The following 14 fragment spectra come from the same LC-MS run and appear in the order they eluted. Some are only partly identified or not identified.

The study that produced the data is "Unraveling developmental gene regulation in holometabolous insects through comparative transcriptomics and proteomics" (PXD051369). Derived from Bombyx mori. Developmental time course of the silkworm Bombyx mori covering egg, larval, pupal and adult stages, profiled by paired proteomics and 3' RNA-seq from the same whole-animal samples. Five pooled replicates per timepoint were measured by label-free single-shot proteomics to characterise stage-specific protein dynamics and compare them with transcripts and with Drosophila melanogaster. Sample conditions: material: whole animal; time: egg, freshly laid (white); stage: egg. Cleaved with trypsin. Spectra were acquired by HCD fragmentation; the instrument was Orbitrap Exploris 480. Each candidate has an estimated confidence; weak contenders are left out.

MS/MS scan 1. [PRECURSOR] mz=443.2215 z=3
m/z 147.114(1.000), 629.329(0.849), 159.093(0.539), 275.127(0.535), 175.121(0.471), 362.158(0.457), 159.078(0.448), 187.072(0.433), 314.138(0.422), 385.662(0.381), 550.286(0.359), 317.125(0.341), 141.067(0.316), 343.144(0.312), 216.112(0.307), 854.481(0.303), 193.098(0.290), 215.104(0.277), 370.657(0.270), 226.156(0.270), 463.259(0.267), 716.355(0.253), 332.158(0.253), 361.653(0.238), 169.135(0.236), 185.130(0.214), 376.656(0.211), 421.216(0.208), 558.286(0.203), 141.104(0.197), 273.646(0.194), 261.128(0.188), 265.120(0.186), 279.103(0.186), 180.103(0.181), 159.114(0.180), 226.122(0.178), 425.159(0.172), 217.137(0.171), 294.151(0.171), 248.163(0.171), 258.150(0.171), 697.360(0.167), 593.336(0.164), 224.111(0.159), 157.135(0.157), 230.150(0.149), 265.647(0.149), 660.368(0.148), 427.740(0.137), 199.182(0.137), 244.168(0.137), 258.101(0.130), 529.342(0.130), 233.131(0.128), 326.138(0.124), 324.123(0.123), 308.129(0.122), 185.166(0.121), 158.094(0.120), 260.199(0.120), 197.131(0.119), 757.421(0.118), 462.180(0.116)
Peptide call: no reliable match

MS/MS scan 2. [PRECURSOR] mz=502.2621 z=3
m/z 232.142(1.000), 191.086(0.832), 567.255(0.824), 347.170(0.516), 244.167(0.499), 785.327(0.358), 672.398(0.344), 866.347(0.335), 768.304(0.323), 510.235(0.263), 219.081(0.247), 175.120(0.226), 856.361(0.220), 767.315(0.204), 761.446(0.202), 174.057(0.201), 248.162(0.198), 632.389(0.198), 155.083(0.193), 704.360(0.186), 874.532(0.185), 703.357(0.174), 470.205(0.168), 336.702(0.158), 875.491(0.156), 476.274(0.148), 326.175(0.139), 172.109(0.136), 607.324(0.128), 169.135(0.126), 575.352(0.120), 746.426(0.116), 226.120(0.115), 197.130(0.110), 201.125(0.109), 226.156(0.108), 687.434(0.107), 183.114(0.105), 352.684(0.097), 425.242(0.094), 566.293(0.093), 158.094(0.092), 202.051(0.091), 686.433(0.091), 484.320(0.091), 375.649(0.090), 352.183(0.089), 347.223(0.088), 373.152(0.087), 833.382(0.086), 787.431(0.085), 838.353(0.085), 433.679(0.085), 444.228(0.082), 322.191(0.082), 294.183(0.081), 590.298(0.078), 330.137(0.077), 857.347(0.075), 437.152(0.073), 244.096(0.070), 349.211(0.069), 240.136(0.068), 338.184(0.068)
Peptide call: KFANEQDPVEVTK
Probability correct: 90%
Competing matches: none
Intensity explained: 10%
Fragment matches: 248.162: y2+, 476.274: y4+, 672.398: y6+, 336.702: y6++, 787.431: y7+, 590.298: b5+, 833.382: b7+, 444.228: b4-NH3+

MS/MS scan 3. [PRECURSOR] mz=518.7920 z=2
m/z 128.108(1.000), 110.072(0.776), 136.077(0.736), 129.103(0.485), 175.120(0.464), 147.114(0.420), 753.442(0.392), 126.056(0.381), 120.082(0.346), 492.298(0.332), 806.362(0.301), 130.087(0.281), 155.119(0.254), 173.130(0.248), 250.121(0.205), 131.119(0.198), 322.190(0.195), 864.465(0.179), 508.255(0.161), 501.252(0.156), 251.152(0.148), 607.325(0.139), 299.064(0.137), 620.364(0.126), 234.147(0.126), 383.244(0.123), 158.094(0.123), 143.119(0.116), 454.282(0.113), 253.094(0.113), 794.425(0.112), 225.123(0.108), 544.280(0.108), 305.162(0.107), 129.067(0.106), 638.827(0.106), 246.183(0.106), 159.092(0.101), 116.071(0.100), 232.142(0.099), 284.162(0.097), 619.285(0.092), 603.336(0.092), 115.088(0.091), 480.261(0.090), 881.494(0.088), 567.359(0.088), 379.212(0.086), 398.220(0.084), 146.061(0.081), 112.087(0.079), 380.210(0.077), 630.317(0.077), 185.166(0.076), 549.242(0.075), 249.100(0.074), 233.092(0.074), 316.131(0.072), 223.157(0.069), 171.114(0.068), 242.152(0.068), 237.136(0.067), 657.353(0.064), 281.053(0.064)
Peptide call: IQHLFYSK at M+1
Probability correct: 95%
Competing matches: none
Intensity explained: 35%
Fragment matches: 147.114: y1+, 234.147: y2+, 544.280: y4+, 794.425: y6+, 242.152: b2+, 379.212: b3+, 492.298: b4+, 129.103: y1-H2O+, 130.087: y1-NH3+, 225.123: b2-NH3+, 398.220: HLF internal, 110.072: H immonium, 120.082: F immonium, 136.077: Y immonium

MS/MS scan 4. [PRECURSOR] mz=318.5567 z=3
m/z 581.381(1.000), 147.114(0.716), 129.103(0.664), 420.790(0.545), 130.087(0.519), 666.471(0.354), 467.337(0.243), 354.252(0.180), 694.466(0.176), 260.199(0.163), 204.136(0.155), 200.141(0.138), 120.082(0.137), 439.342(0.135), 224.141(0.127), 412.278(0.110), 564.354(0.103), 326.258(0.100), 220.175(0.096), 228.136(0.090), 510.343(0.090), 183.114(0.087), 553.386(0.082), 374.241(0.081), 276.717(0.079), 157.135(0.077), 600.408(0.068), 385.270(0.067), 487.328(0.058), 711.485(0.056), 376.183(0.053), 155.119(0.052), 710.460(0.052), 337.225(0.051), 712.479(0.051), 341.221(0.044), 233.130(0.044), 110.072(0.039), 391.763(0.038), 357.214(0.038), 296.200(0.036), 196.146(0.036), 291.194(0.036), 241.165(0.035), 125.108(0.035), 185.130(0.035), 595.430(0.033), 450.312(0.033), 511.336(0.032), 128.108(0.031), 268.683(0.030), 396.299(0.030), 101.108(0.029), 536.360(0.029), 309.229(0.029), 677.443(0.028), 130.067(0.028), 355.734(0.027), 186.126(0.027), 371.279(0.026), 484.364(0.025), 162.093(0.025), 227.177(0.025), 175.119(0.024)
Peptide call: (+26)-KLKAQVIK
Probability correct: 35%
Competing matches: none
Fragment matches: 147.114: y1+, 260.199: y2+, 487.328: y4+, 155.119: b1+, 396.299: b3+, 467.337: b4+, 694.466: b6+, 129.103: y1-H2O+, 130.087: y1-NH3+, 391.763: y7-NH3++, 450.312: b4-NH3+, 677.443: b6-NH3+, 439.342: a4+, 666.471: a6+, 341.221: QVI internal, 101.108: K immonium

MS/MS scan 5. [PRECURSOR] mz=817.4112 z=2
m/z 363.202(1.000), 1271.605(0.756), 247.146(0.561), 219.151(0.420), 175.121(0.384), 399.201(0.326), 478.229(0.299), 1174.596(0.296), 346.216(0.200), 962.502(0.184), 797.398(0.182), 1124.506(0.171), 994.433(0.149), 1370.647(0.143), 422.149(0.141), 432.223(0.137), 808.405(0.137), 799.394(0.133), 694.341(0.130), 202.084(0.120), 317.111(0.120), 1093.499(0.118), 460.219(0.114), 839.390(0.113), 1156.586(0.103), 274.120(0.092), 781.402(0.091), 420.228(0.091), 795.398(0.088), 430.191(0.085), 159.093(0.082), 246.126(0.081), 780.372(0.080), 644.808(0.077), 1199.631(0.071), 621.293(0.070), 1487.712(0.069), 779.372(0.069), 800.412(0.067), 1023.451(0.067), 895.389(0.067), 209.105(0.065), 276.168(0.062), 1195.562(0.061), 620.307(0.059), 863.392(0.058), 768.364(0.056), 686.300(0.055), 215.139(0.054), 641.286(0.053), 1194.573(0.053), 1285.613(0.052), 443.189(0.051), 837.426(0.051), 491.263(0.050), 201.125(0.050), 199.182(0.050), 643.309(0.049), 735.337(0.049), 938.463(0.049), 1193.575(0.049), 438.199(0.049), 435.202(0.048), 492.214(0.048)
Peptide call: FVVFTQDYRN(deam)STR
Probability correct: 99%
Competing matches: none
Intensity explained: 61%
Fragment matches: 175.121: y1+, 276.168: y2+, 363.202: y3+, 478.229: y4+, 797.398: y6+, 399.201: y6++, 644.808: y10++, 694.341: y11++, 247.146: b2+, 346.216: b3+, 837.426: b7+, 1156.586: b9+, 1271.605: b10+, 460.219: y4-H2O+, 780.372: y6-NH3+, 895.389: y7-NH3+, 1023.451: y8-NH3+, 1124.506: y9-NH3+, 1370.647: y11-NH3+, 219.151: a2+, 808.405: parent-H2O++, 435.202: DYR internal, 492.214: FTQD internal

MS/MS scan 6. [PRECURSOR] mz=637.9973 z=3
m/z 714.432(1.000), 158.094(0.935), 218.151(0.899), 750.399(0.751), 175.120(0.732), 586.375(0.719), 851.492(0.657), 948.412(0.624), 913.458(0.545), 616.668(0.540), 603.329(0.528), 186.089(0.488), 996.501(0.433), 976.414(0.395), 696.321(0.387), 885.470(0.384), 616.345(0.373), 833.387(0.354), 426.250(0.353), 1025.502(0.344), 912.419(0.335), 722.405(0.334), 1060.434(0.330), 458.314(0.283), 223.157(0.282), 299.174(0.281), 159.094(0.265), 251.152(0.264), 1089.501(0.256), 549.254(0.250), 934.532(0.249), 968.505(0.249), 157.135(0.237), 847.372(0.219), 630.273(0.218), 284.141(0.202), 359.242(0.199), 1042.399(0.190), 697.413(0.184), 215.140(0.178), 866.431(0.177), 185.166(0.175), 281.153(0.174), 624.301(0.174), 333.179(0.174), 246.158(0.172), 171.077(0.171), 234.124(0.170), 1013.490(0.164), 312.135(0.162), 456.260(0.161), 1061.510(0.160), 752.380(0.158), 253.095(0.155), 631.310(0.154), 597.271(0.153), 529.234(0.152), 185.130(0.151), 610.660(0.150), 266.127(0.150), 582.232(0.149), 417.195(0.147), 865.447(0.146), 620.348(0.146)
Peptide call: RGELFFYM(ox)HQQVIAR at M+1
Probability correct: 99%
Competing matches: none
Intensity explained: 42%
Fragment matches: 175.120: y1+, 246.158: y2+, 359.242: y3+, 458.314: y4+, 586.375: y5+, 714.432: y6+, 851.492: y7+, 426.250: y7++, 456.260: b4+, 603.329: b5+, 750.399: b6+, 913.458: b7+, 158.094: y1-NH3+, 934.532: y8-CH4SO+, 996.501: b8-CH4SO+, 722.405: a6+, 885.470: a7+

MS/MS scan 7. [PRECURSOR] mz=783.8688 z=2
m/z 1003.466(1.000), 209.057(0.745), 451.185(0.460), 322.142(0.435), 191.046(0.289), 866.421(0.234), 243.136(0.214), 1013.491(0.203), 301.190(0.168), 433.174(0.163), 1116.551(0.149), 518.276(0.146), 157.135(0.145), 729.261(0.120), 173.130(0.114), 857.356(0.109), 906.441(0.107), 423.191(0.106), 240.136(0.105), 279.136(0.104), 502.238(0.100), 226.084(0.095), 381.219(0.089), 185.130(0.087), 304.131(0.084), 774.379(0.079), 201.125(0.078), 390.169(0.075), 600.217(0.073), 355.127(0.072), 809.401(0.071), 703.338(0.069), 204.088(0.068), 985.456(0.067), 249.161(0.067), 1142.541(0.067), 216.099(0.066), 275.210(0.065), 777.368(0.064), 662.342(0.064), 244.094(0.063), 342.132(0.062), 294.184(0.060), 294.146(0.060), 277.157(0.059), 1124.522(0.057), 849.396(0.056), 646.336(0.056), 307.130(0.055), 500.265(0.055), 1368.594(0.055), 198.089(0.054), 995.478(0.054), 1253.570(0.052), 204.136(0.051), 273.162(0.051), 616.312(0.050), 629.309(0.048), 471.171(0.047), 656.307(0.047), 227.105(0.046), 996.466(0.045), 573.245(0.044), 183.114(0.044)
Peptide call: EGLELPEDEEEKK + a sodium ion in place of a proton (+21.982 Da) (site open)
Probability correct: 90%
Competing matches: none
Fragment matches: 275.210: y2+, 662.342: y5+, 777.368: y6+, 1003.466: y8+, 502.238: y8++, 1116.551: y9+, 209.057: b2+, 322.142: b3+, 451.185: b4+, 985.456: y8-H2O+, 191.046: b2-H2O+, 304.131: b3-H2O+, 433.174: b4-H2O+, 294.146: a3+, 423.191: a4+, 227.105: PE internal, 243.136: LE internal, 342.132: PED internal, 600.217: PEDEE internal, 729.261: PEDEEE internal

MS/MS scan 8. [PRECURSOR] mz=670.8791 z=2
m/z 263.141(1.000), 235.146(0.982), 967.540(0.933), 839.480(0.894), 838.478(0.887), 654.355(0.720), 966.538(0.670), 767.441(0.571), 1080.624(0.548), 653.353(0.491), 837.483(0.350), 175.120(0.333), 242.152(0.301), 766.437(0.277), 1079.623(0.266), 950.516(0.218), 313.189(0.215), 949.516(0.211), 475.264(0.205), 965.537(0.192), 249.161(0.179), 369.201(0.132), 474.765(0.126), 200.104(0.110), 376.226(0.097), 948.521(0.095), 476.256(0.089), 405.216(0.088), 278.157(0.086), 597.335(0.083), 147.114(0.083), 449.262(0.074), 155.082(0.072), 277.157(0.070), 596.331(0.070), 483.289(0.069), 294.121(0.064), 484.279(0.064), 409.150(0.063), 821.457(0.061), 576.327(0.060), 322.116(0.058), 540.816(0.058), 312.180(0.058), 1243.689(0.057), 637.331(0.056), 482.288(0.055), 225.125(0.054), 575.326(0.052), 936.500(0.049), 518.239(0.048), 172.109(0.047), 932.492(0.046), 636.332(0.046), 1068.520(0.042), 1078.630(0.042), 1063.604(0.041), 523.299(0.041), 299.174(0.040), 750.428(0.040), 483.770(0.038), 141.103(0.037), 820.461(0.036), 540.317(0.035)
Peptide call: VYIQAIGNLGHR
Probability correct: 99%
Competing matches: none
Intensity explained: 37%
Fragment matches: 175.120: y1+, 312.180: y2+, 369.201: y3+, 482.288: y4+, 596.331: y5+, 653.353: y6+, 766.437: y7+, 837.483: y8+, 965.537: y9+, 1078.630: y10+, 263.141: b2+, 376.226: b3+, 575.326: b5+, 636.332: y6-NH3+, 235.146: a2+, 242.152: AIG internal, 313.189: IQA internal, 405.216: YIQ internal, 476.256: YIQA internal

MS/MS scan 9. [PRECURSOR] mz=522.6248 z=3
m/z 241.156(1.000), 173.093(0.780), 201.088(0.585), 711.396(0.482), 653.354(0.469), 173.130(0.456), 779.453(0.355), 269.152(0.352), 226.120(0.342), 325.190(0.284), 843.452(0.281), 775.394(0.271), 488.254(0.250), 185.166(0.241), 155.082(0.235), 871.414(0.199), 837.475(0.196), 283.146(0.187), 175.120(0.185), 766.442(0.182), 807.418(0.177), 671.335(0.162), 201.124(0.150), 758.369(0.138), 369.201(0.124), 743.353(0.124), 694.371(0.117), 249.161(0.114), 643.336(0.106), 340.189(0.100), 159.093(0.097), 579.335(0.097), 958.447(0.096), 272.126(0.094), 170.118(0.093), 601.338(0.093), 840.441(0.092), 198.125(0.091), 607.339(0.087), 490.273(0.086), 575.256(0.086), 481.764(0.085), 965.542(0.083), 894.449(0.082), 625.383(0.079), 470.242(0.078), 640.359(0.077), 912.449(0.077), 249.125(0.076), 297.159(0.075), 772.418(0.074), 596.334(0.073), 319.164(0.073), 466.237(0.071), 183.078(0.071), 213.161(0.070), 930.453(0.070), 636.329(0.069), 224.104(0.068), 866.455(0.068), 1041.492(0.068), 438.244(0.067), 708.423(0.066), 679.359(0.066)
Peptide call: (+26)-AQVYIQAIGNLGHR
Probability correct: 85%
Competing matches: none
Intensity explained: 27%
Fragment matches: 175.120: y1+, 369.201: y3+, 596.334: y5+, 653.354: y6+, 766.442: y7+, 837.475: y8+, 965.542: y9+, 490.273: y13+++, 226.120: b2+, 325.190: b3+, 488.254: b4+, 601.338: b5+, 636.329: y6-NH3+, 470.242: b4-H2O+, 711.396: b6-H2O+, 198.125: a2+

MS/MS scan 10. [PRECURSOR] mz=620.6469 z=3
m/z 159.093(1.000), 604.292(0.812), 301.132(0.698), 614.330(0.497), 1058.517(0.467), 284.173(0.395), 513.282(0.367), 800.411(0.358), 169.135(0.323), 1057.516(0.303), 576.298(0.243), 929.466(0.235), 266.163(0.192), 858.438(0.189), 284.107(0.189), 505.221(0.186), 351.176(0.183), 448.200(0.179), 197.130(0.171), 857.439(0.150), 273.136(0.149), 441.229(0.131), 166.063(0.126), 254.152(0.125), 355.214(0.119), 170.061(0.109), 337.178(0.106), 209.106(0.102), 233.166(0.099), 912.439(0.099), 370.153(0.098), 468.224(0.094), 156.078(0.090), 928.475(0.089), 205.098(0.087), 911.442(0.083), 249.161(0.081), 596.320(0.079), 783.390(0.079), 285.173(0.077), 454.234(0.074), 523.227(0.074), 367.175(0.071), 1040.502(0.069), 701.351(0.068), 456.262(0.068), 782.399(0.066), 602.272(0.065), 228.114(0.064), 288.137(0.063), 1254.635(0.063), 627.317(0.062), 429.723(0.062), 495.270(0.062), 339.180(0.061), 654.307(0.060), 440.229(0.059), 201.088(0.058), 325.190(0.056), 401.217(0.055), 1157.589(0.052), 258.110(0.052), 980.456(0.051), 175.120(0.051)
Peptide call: TDGAASVVDKGGHSRSTGR at M+2
Probability correct: 25%
Competing matches: none
Fragment matches: 175.120: y1+, 800.411: y7+, 857.439: y8+, 1157.589: y11+, 602.272: b7+, 701.351: b8+, 1058.517: b12+, 782.399: y7-H2O+, 783.390: y7-NH3+, 1040.502: b12-H2O+, 929.466: parent++, 858.438: y8+ iso1

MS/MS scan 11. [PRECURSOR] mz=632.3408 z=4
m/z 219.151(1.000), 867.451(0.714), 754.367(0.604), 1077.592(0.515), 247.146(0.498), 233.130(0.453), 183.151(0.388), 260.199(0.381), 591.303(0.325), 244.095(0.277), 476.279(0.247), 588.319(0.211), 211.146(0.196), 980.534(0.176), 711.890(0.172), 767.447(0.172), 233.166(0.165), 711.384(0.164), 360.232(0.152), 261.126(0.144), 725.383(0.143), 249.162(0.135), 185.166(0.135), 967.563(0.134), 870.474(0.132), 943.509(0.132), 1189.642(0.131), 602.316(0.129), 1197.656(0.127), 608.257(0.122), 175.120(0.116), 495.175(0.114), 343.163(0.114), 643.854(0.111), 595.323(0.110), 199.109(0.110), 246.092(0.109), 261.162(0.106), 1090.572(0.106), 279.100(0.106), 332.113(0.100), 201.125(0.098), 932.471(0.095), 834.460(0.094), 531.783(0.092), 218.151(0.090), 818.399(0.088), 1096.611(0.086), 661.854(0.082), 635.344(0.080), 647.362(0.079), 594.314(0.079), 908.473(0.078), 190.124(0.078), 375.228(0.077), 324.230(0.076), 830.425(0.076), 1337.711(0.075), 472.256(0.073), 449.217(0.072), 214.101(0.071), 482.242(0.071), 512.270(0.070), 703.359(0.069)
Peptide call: VFLVGHTSK(cam)YPYPILYDTDLK
Probability correct: 45%
Competing matches: VFLVGH(cam)TSKYPYPILYDTDLK 25%
Localization is not certain.
Fragment matches for the leading candidate: 260.199: y2+, 375.228: y3+, 476.279: y4+, 591.303: y5+, 754.367: y6+, 867.451: y7+, 980.534: y8+, 1077.592: y9+, 1337.711: y11+, 247.146: b2+, 360.232: b3+, 1189.642: b10+, 595.323: b10++, 643.854: b11++, 725.383: b12++, 635.344: b11-NH3++, 219.151: a2+, 183.151: PI-CO internal, 211.146: PI internal, 233.130: YP-CO internal, 233.166: FL-CO internal, 261.126: YP internal, 261.162: FL internal, 279.100: YD internal, 324.230: PIL internal, 332.113: DTD internal, 495.175: YDTD internal

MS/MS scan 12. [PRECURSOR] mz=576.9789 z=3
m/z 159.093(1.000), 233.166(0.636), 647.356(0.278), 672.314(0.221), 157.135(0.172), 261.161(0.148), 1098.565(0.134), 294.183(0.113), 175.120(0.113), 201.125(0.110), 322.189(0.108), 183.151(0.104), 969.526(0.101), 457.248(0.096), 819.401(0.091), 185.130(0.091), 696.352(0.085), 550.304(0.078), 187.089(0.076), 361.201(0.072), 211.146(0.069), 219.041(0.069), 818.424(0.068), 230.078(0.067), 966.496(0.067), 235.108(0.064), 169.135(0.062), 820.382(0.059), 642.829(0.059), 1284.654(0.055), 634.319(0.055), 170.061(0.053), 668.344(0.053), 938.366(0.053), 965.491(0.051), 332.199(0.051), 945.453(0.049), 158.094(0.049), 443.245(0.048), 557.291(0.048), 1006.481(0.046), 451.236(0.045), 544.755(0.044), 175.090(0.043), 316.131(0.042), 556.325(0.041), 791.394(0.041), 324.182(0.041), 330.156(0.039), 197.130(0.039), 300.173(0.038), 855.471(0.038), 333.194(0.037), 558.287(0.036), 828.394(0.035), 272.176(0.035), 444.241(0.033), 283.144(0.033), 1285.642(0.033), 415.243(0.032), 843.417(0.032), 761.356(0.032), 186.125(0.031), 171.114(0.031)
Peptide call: FIALWENNK(cam)VYFK
Probability correct: 75%
Competing matches: none
Fragment matches: 294.183: y2+, 457.248: y3+, 855.471: y6+, 969.526: y7+, 1098.565: y8+, 1284.654: y9+, 642.829: y9++, 261.161: b2+, 332.199: b3+, 634.319: y9-NH3++, 233.166: a2+, 157.135: IA-CO internal, 185.130: IA internal, 272.176: LW-CO internal, 300.173: LW internal, 316.131: WE internal, 159.093: W immonium

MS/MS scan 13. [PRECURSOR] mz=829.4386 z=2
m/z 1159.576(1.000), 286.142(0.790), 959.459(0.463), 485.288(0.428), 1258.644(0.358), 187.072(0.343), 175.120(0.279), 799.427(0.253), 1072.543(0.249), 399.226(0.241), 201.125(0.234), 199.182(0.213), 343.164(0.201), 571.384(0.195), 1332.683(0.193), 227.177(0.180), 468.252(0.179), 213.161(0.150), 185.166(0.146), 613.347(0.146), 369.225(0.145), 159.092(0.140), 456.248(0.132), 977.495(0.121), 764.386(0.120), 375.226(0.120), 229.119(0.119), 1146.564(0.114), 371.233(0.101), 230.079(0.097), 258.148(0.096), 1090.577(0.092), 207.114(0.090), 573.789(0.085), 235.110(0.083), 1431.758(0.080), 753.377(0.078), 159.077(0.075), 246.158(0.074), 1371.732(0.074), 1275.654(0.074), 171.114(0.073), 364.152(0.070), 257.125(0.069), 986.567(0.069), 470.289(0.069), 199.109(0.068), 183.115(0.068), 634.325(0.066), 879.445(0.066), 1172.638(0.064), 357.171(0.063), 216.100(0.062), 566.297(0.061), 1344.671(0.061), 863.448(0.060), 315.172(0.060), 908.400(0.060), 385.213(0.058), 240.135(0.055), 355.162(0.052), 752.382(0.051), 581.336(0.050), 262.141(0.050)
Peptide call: GEVLVSLC(cam)WQPAAAR at M+1
Probability correct: 99%
Competing matches: none
Intensity explained: 60%
Fragment matches: 175.120: y1+, 246.158: y2+, 485.288: y5+, 613.347: y6+, 799.427: y7+, 959.459: y8+, 1072.543: y9+, 1159.576: y10+, 1258.644: y11+, 1371.732: y12+, 187.072: b2+, 286.142: b3+, 399.226: b4+, 159.077: a2+, 258.148: a3+, 371.233: a4+, 183.115: SL-H2O internal, 185.166: VL-CO internal, 201.125: SL internal, 213.161: VL internal, 229.119: EV internal, 240.135: PAA internal, 159.092: W immonium

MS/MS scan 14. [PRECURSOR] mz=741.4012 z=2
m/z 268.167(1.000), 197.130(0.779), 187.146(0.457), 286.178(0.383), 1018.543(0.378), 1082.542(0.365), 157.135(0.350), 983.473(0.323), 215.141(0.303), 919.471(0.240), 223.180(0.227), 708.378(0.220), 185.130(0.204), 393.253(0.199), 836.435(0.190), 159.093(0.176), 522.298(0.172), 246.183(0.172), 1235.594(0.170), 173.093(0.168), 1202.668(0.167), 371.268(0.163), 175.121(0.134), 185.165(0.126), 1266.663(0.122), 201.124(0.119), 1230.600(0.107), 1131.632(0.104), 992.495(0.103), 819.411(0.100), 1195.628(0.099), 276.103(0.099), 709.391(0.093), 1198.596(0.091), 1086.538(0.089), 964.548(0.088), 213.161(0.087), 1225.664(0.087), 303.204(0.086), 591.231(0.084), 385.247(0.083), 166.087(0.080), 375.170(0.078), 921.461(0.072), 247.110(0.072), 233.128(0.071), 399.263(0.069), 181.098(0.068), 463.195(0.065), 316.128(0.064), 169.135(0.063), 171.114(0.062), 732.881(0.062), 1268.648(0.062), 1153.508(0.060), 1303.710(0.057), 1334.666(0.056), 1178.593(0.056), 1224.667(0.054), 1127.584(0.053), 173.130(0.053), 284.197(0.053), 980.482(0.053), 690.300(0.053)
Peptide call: ITAIVM(ox)QWEFVK at M+1
Probability correct: 99%
Competing matches: none
Intensity explained: 75%
Fragment matches: 246.183: y2+, 393.253: y3+, 522.298: y4+, 708.378: y5+, 836.435: y6+, 983.473: y7+, 1082.542: y8+, 1195.628: y9+, 1266.663: y10+, 215.141: b2+, 286.178: b3+, 399.263: b4+, 819.411: y6-NH3+, 919.471: y7-CH4SO+, 1018.543: y8-CH4SO+, 1131.632: y9-CH4SO+, 1178.593: y9-NH3+, 1202.668: y10-CH4SO+, 1303.710: y11-CH4SO+, 197.130: b2-H2O+, 268.167: b3-H2O+, 187.146: a2+, 371.268: a4+, 157.135: AI-CO internal, 173.093: TA internal, 185.130: AI internal, 185.165: IV-CO internal, 213.161: IV internal, 276.103: M(ox)Q internal, 284.197: AIV internal, 375.170: VM(ox)Q internal, 385.247: TAIV internal, 591.231: M(ox)QWE internal, 159.093: W immonium